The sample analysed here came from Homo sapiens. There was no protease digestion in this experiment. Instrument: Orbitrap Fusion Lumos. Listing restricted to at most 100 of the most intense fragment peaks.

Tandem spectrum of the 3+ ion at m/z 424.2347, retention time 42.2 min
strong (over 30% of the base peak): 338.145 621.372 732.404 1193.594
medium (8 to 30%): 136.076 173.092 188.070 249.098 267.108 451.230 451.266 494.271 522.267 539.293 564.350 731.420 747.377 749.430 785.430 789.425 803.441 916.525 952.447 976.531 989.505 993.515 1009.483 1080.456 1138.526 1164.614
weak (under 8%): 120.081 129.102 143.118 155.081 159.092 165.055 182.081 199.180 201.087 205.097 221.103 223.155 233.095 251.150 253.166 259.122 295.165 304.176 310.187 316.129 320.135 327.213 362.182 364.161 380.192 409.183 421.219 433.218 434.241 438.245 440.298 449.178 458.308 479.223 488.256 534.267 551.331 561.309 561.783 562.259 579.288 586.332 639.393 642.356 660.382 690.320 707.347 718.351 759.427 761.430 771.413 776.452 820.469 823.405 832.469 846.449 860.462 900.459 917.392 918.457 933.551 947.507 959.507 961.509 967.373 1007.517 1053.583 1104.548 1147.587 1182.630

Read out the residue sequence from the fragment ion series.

The precursor, m/z 424.2347 with charge state 3+, has neutral mass 1269.682 Da.

y-ion series, C-terminus onward, starting at 19.018 (water plus a proton):
y1 182.081: +163.063 = Y
y2 295.165: +113.084 = L/I
y3 451.266: +156.101 = R
y4 564.350: +113.084 = L/I
y5 621.372: +57.022 = G
y6 749.430: +128.058 = Q
y7 820.469: +71.039 = A
y8 933.551: +113.082 = L/I
Step from the last y ion to MH+: 337.14 = an unresolved gap

Reading the b ions from the N-terminus, with a proton (1.007) as the start:
b2 201.087: +200.080 = a mass that would fit A + E, or C + P
b3 338.145: +137.058 = H
b4 451.230: +113.085 = L/I
b5 522.267: +71.037 = A
b7 707.347: +185.080 = a mass that would fit A + N, or G + Q
b9 976.531: +269.184 = a mass that would fit L/I + R
Spacing between the final b ion and MH+ minus water: 276.15 = a mass that would fit L/I + Y

The steps fix [200.080]HLAQGLRLY, where a mass stands for residues that they leave open. Any L could be I.

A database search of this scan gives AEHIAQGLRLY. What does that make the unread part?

200.080 Da is AE, whose residues add up to 200.080.
Peptide mass: 1269.683 Da (calculated).

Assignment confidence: 0.99
Peak assignments:
y5 621.372
y6-NH3 732.404
b3 338.145
y3 451.266
b5 522.267
a5 494.271
b4 451.230
y4 564.350
y8-NH3 916.525
y7-NH3 803.441
int. EH 267.108
a2 173.092
y6 749.430
int. EH-H2O 249.098
b9 976.531
imm Y 136.076
y9-NH3 1053.583
y10-NH3 1182.630
y1 182.081
y7 820.469
b2 201.087
b3-H2O 320.135
b9-NH3 959.507
int. EHI 380.192
int. GLR 327.213
int. HI 251.150
int. HI-CO 223.155
b7 707.347
y8 933.551
y3-NH3 434.241
int. GLRL 440.298
int. EHI-H2O 362.182
y2 295.165
b7-NH3 690.320
b4-H2O 433.218